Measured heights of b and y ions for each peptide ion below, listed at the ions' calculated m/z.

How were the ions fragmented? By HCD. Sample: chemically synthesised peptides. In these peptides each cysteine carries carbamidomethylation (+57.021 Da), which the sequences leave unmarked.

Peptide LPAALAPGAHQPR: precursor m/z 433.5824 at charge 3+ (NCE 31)
```text
175.119 -> I=0.08 "y1"
211.144 -> I=0.16 "b2"
269.148 -> I=0.08 "y4^2"
272.172 -> I=0.12 "y2"
282.181 -> I=0.04 "b3"
304.667 -> I=0.02 "y5^2"
333.178 -> I=0.04 "y6^2"
353.218 -> I=0.10 "b4"
381.704 -> I=1.00 "y7^2"
400.230 -> I=0.12 "y3"
417.222 -> I=0.32 "y8^2"
473.764 -> I=0.07 "y9^2"
509.283 -> I=0.20 "y10^2"
537.289 -> I=0.10 "y4"
544.802 -> I=0.17 "y11^2"
593.328 -> I=0.05 "y12^2"
608.326 -> I=0.04 "y5"
665.348 -> I=0.15 "y6"
762.401 -> I=0.81 "y7"
833.438 -> I=0.15 "y8"
946.522 -> I=0.03 "y9"
1017.559 -> I=0.02 "y10"
```

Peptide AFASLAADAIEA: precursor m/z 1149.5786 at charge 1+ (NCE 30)
```text
219.113 -> I=0.34 "b2"
290.150 -> I=0.55 "b3"
377.182 -> I=0.56 "b4"
490.266 -> I=0.64 "b5"
561.303 -> I=1.00 "b6"
632.340 -> I=0.44 "b7"
747.367 -> I=0.49 "b8"
818.404 -> I=0.88 "b9"
```

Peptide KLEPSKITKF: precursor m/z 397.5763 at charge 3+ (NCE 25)
```text
166.086 -> I=0.58 "y1"
242.186 -> I=0.05 "b2"
254.660 -> I=0.13 "y4^2"
294.181 -> I=0.19 "y2"
318.708 -> I=0.10 "y5^2"
362.224 -> I=0.01 "y6^2"
371.229 -> I=0.26 "b3"
395.229 -> I=0.42 "y3"
398.750 -> I=0.05 "b7^2"
410.750 -> I=1.00 "y7^2"
449.274 -> I=0.04 "b8^2"
468.282 -> I=0.04 "b4"
475.271 -> I=0.08 "y8^2"
508.313 -> I=0.42 "y4"
513.321 -> I=0.18 "b9^2"
531.813 -> I=0.31 "y9^2"
555.314 -> I=0.14 "b5"
636.408 -> I=0.06 "y5"
683.409 -> I=0.09 "b6"
723.440 -> I=0.05 "y6"
820.493 -> I=0.22 "y7"
897.540 -> I=0.05 "b8"
```

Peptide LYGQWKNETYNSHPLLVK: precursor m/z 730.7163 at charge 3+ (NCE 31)
```text
147.113 -> I=0.55 "y1"
246.181 -> I=0.29 "y2"
277.155 -> I=0.44 "b2"
334.176 -> I=0.11 "b3"
353.734 -> I=0.05 "y6^2"
359.265 -> I=0.18 "y3"
397.250 -> I=0.05 "y7^2"
454.272 -> I=0.07 "y8^2"
462.235 -> I=0.15 "b4"
472.349 -> I=0.07 "y4"
510.251 -> I=0.02 "b8^2"
535.803 -> I=0.09 "y9^2"
560.775 -> I=0.02 "b9^2"
569.402 -> I=1.00 "y5"
586.327 -> I=0.07 "y10^2"
648.314 -> I=0.07 "b5"
706.461 -> I=0.18 "y6"
707.870 -> I=0.07 "y12^2"
742.844 -> I=0.05 "b12^2"
771.917 -> I=0.22 "y13^2"
776.409 -> I=0.07 "b6"
793.493 -> I=0.25 "y7"
811.373 -> I=0.13 "b13^2"
859.900 -> I=0.09 "b14^2"
864.957 -> I=0.24 "y14^2"
890.452 -> I=0.05 "b7"
907.536 -> I=0.31 "y8"
916.442 -> I=0.25 "b15^2"
928.986 -> I=0.02 "y15^2"
957.497 -> I=0.51 "y16^2"
972.984 -> I=0.20 "b16^2"
1019.495 -> I=0.11 "b8"
1022.518 -> I=0.11 "b17^2"
1039.029 -> I=0.13 "y17^2"
1070.599 -> I=0.18 "y9"
1120.542 -> I=0.11 "b9"
1171.647 -> I=0.11 "y10"
1300.690 -> I=0.05 "y11"
1414.733 -> I=0.11 "y12"
1484.680 -> I=0.02 "b12"
```

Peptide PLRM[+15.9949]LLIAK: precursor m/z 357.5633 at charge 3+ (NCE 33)
```text
147.113 -> I=0.97 "y1"
166.121 -> I=0.01 "y3^2"
184.126 -> I=0.17 "b3^2"
211.144 -> I=0.07 "b2"
218.150 -> I=1.00 "y2"
257.644 -> I=0.35 "b4^2"
314.186 -> I=0.46 "b5^2"
331.234 -> I=0.29 "y3"
367.245 -> I=0.23 "b3"
370.728 -> I=0.08 "b6^2"
430.773 -> I=0.05 "y7^2"
444.318 -> I=0.12 "y4"
487.315 -> I=0.09 "y8^2"
514.281 -> I=0.21 "b4"
557.402 -> I=0.03 "y5"
627.365 -> I=0.45 "b5"
740.449 -> I=0.42 "b6"
853.533 -> I=0.03 "b7"
```

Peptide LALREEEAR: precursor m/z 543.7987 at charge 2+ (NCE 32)
```text
175.119 -> I=0.70 "y1"
185.128 -> I=0.17 "b2"
246.156 -> I=1.00 "y2"
298.213 -> I=0.01 "b3"
375.199 -> I=0.11 "y3"
421.224 -> I=0.02 "b7^2"
454.314 -> I=0.06 "b4"
456.743 -> I=0.03 "b8^2"
487.257 -> I=0.03 "y8^2"
504.241 -> I=0.09 "y4"
583.356 -> I=0.04 "b5"
633.284 -> I=0.14 "y5"
712.399 -> I=0.15 "b6"
841.441 -> I=0.59 "b7"
912.479 -> I=0.13 "b8"
```

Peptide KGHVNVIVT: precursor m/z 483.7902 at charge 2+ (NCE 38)
```text
110.071 -> I=0.45 "immonium H"
120.066 -> I=0.24 "y1"
186.124 -> I=0.06 "b2"
219.134 -> I=0.21 "y2"
268.651 -> I=0.21 "b5^2"
318.185 -> I=0.15 "b6^2"
422.251 -> I=0.12 "b4"
536.294 -> I=0.31 "b5"
635.362 -> I=1.00 "b6"
748.446 -> I=0.34 "b7"
```

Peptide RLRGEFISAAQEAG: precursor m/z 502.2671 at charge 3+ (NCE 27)
```text
147.076 -> I=0.15 "y2"
276.119 -> I=0.02 "y3"
436.759 -> I=0.02 "b7^2"
480.275 -> I=0.05 "b8^2"
515.793 -> I=0.39 "b9^2"
551.312 -> I=0.73 "b10^2"
615.341 -> I=0.87 "b11^2"
679.862 -> I=1.00 "b12^2"
```